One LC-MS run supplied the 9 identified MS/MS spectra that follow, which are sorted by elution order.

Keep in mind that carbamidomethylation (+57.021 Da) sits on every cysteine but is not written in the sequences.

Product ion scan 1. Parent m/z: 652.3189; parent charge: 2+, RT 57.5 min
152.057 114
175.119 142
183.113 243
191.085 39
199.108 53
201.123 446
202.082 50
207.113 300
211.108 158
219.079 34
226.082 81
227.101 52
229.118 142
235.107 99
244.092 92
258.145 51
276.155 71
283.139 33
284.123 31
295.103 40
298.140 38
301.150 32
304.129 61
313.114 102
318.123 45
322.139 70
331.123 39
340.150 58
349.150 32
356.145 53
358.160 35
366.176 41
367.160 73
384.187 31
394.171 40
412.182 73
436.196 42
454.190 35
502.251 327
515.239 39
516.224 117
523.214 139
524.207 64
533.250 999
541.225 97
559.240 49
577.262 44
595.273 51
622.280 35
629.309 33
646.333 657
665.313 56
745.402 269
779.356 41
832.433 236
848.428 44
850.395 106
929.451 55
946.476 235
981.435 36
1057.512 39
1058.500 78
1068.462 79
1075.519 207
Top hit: EVENSVLPTCR (high)
Protein match: Oxidoreductase, aldo/keto reductase family (SPOA0345, Q5LKN6)
Peaks accounted for:
mz,ion
175.119,y1
199.108,int PT
201.123,a2
202.082,int NS
211.108,b2-H2O
226.082,int EN-H2O
229.118,b2
244.092,int EN
283.139,int NSV-H2O
301.150,int NSV
313.114,int ENS-H2O
318.123,y2-NH3
331.123,int ENS
340.150,b3-H2O
358.160,b3
436.196,y3
454.190,b4-H2O
515.239,y4-H2O
516.224,y4-NH3
533.250,y4
541.225,b5-H2O
559.240,b5
629.309,y5-NH3
646.333,y5
745.402,y6
832.433,y7
929.451,y8-NH3
946.476,y8
1057.512,y9-H2O
1058.500,y9-NH3
1075.519,y9
Another precursor seems to contribute: AYSMANYPEEK (2+, m/z 651.79): b2 235.107, y2 276.155, b3 322.139, y4 502.251, y5 665.313, y6 779.356, y7 850.395, y8 981.435, y9 1068.462

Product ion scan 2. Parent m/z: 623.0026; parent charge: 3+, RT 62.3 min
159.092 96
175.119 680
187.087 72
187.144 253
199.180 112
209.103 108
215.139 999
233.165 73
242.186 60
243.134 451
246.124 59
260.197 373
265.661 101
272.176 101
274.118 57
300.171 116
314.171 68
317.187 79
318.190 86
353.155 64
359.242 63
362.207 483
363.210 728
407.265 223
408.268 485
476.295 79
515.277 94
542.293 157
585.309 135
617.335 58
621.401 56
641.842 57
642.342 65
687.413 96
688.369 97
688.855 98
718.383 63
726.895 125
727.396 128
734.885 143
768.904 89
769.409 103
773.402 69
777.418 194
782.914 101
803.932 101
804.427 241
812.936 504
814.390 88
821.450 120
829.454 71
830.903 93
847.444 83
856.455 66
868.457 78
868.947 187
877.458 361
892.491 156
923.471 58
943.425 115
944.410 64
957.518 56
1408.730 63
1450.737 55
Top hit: IEATGLWRPSPEAQRR (fairly high); else IEATGLWRPTPDAQRR (very low)
Another sequence also explains some of the peaks.
Protein match: Uncharacterized protein (SPO2924, Q5LPC4)
Peaks accounted for under the best match:
mz,ion
159.092,imm W
175.119,y1
215.139,a2
243.134,b2
265.661,y4 2+
272.176,int LW-CO
300.171,int LW
314.171,b3
542.293,y14 3+
585.309,y15 3+
641.842,y10 2+
642.342,y10 2+ 13C
718.383,y12-NH3 2+
726.895,y12 2+
727.396,y12 2+ 13C
777.418,y13 2+
803.932,y14-H2O 2+
804.427,y14-NH3 2+
812.936,y14 2+
868.457,y15-H2O 2+
868.947,y15-NH3 2+
877.458,y15 2+
923.471,y8-NH3
1408.730,b13

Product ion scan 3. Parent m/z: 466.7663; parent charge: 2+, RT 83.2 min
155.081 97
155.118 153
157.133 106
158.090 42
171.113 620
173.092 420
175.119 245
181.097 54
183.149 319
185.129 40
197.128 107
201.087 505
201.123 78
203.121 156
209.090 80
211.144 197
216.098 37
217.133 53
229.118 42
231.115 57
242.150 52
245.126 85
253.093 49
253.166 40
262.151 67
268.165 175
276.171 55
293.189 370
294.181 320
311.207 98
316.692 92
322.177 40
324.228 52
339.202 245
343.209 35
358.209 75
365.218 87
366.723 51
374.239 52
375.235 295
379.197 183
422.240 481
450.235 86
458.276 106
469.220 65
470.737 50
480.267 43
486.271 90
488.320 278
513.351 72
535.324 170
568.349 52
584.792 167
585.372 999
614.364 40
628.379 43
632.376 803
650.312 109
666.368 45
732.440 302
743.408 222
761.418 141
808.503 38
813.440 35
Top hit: AEFPILSR (fairly high)
Protein match: Cysteine desulfurase (sufS, Q5LRV9)
Peaks accounted for:
mz,ion
158.090,y1-NH3
173.092,a2
175.119,y1
183.149,int PI-CO
201.087,b2
201.123,int LS
211.144,int PI
245.126,y2-NH3
262.151,y2
293.189,y5 2+
324.228,int PIL
358.209,y3-NH3
366.723,y6 2+
375.235,y3
422.240,y7-H2O 2+
488.320,y4
568.349,y5-NH3
585.372,y5
732.440,y6

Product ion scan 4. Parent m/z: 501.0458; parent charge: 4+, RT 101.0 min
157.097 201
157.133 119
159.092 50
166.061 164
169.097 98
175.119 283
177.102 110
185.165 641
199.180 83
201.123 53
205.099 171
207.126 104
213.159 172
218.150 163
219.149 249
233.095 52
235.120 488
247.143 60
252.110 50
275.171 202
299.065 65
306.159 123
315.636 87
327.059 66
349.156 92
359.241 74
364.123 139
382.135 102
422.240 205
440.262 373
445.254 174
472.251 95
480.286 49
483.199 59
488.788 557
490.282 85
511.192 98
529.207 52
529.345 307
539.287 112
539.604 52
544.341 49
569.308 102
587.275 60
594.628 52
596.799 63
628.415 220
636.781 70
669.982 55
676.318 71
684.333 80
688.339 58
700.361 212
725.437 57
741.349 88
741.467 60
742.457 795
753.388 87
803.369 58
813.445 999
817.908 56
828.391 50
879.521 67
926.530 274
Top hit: VILLDRVTDPHNVGAILR (fairly high)
Protein match: RNA methyltransferase, TrmH family, group 3 (SPO1150, Q5LUA5)
Peaks accounted for:
mz,ion
175.119,y1
185.165,a2
213.159,b2
440.262,y8 2+
472.251,int DRVT
488.788,y9 2+
529.345,y5
628.415,y6
725.437,y7-NH3
742.457,y7
879.521,y8
Another precursor seems to contribute: EDHFFSGDFFGAK (3+, m/z 501.89): y2 218.150, y3 275.171, b3 382.135, y4 422.240, b4 529.207, y5 569.308, y6 684.333, y8 828.391

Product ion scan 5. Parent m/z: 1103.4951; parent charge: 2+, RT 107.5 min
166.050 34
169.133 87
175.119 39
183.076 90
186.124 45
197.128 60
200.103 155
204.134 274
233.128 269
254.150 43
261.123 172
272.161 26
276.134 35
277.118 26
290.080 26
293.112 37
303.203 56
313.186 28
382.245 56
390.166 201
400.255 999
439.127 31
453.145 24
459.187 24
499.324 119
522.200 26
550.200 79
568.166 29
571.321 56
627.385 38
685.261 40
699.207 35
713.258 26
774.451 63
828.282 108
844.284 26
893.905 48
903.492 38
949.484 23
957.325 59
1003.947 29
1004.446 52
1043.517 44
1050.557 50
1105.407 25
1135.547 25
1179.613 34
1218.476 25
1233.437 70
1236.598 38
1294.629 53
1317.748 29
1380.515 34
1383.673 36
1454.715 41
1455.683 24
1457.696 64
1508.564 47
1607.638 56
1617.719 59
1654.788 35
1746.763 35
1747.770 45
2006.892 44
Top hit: AQPYECYDEFEFQVPVGK (high)
Protein match: NADH-quinone oxidoreductase subunit D (nuoD, Q5LPR7)
Peaks accounted for:
mz,ion
169.133,int VP-CO
183.076,b2-NH3
186.124,y2-H2O
197.128,int VP
200.103,b2
204.134,y2
233.128,int PY-CO
254.150,int PVG
261.123,int PY
276.134,int FQ
277.118,int EF
290.080,int EC
293.112,int YE
303.203,y3
382.245,y4-H2O
390.166,int PYE
400.255,y4
439.127,int CYD
453.145,int YEC
499.324,y5
550.200,int PYEC
568.166,int ECYD
627.385,y6
713.258,int PYECY
774.451,y7
828.282,int PYECYD
903.492,y8
1003.947,y16 2+
1004.446,y16 2+ 13C
1050.557,y9
1179.613,y10
1294.629,y11
1457.696,y12
1617.719,y13
1746.763,y14
1747.770,y14 13C
2006.892,y16

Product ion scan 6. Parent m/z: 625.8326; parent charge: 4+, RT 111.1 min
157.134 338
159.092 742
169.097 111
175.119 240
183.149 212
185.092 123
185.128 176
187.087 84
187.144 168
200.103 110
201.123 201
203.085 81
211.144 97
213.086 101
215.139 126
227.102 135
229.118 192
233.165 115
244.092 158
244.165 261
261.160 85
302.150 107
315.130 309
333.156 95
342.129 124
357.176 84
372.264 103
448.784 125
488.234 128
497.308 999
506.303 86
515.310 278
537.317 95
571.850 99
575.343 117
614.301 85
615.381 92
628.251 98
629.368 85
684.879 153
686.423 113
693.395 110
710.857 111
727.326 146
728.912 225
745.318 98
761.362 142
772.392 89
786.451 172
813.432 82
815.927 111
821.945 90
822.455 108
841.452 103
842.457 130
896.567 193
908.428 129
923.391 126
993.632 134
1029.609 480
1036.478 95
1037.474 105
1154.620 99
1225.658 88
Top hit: LDASDGSVIWAQDLPGFIKDKPK (fairly high)
Protein match: PQQ enzyme repeat family protein (SPO2329, Q5LR03)
Peaks accounted for:
mz,ion
159.092,imm W
201.123,a2
229.118,b2
244.165,y2
302.150,int PGF
315.130,int AQD
357.176,int QDL
372.264,y3
506.303,y9-H2O 2+
515.310,y9 2+
571.850,y10 2+
615.381,y5
628.251,b7-H2O
629.368,y11 2+
684.879,y12-NH3 2+
693.395,y12 2+
727.326,b8-H2O
728.912,y13 2+
813.432,y14-NH3 2+
821.945,y14 2+
1029.609,y9

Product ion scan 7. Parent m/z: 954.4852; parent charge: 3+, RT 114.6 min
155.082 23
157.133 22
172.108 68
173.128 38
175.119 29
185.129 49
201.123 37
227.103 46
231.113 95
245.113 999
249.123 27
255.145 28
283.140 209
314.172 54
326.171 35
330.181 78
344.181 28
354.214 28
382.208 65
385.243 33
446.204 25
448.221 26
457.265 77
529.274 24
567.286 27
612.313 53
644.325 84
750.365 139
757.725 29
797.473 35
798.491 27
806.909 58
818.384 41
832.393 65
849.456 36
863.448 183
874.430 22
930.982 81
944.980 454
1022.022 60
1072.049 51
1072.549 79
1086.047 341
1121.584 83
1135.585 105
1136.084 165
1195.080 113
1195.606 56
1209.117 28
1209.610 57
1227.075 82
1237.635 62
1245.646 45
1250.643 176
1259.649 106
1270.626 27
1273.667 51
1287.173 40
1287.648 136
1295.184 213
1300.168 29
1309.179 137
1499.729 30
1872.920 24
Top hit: VFEANRDAIRDPDLIYPGQVFTVPE (high)
Protein match: LysM domain protein (SPO2336, Q5LQZ6)
Peaks accounted for:
mz,ion
155.082,int PG
157.133,int AI-CO
173.128,int TV-CO
185.129,int AI
201.123,int TV
227.103,y2-H2O
231.113,int FT-H2O
245.113,y2
249.123,int FT
283.140,int PGQ
326.171,y3-H2O
344.181,y3
382.208,int PGQV
446.204,int YPGQ
529.274,int PGQVF
644.325,b11 2+
750.365,b13 2+
806.909,b14 2+
832.393,b7
863.448,b15 2+
944.980,b16 2+
1022.022,b18 2+
1086.047,b19 2+
1135.585,b20 2+
1136.084,b20 2+ 13C
1209.117,b21 2+
1209.610,b21 2+ 13C
1250.643,b22-H2O 2+
1259.649,b22 2+
1270.626,b11-NH3
1287.648,b11
1300.168,b23-H2O 2+
1309.179,b23 2+
1499.729,b13

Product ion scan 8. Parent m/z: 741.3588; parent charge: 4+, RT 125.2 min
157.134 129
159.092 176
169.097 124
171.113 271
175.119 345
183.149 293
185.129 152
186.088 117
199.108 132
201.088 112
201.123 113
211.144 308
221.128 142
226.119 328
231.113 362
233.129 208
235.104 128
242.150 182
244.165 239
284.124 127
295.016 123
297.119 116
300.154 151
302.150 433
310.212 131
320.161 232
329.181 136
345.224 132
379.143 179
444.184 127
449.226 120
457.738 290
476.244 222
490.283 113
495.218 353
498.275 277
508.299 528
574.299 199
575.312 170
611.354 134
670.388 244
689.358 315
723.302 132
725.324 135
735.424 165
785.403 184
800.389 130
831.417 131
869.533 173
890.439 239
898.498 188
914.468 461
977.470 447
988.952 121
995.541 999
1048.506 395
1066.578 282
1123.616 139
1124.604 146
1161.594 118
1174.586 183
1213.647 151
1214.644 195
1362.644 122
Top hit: LQGGAFPGGPADFTAMCAFAPYNLPHVR (fairly high)
Protein match: Xanthine dehydrogenase family protein, large subunit (SPOA0414, Q5LKG7)
Peaks accounted for:
mz,ion
175.119,y1
186.088,int GGA
226.119,int GPA
242.150,b2
284.124,int PAD
302.150,int FPG
320.161,int FTA
379.143,int CAF
495.218,int PGGPAD
498.275,y8 2+
508.299,y4
574.299,b6
735.424,y6
785.403,b9
898.498,y7
995.541,y8
1066.578,y9
1213.647,y10
1214.644,y10 13C
Another precursor seems to contribute: VAGTPIVALESTIITHGMPYPQNVETAR (4+, m/z 742.14): b2 171.113, b4 329.181, y4 476.244, y5 575.312, y6 689.358, y8 914.468, y10 1174.586, y12 1362.644

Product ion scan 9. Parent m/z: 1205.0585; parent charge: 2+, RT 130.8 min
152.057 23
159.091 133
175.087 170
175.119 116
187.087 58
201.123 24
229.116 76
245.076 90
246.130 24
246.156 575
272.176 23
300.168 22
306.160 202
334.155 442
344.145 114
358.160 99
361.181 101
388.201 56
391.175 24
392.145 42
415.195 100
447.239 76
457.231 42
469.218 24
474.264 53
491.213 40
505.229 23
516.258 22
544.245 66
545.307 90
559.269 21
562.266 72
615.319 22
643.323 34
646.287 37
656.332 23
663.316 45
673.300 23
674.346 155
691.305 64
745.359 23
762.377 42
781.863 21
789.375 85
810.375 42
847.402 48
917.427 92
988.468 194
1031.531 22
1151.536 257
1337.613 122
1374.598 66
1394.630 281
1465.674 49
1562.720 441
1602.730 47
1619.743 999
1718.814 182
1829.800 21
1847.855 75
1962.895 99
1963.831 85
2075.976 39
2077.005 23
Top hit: FWLDEVGPAGWYAQDEALDAR (high)
Protein match: DUF924 domain-containing protein (SPO2224, Q5LRA5)
Peaks accounted for:
mz,ion
159.091,imm W
175.119,y1
201.123,int LD-CO
229.116,int LD
245.076,int DE
246.156,y2
272.176,int WL-CO
300.168,int WL
306.160,a2
334.155,b2
344.145,int DEV
358.160,int LDE
361.181,y3
415.195,int WLD
447.239,b3
457.231,int LDEV
474.264,y4
545.307,y5
562.266,b4
656.332,y6-H2O
663.316,a5
673.300,b5-H2O
674.346,y6
691.305,b5
781.863,y14 2+
789.375,y7
810.375,y15 2+
847.402,b7
917.427,y8
988.468,y9
1151.536,y10
1337.613,y11
1394.630,y12
1465.674,y13
1562.720,y14
1602.730,b14-H2O
1619.743,y15
1718.814,y16
1847.855,y17
1962.895,y18
2075.976,y19

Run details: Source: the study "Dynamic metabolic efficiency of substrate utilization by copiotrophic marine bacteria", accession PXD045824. The study's record names Alteromonas macleodii and Ruegeria pomeroyi DSS-3. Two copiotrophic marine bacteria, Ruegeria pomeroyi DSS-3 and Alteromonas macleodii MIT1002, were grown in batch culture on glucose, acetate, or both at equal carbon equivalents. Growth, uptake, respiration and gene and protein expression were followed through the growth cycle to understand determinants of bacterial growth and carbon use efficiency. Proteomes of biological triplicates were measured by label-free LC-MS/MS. Cleavage enzyme: trypsin. MS instrument: Orbitrap Fusion.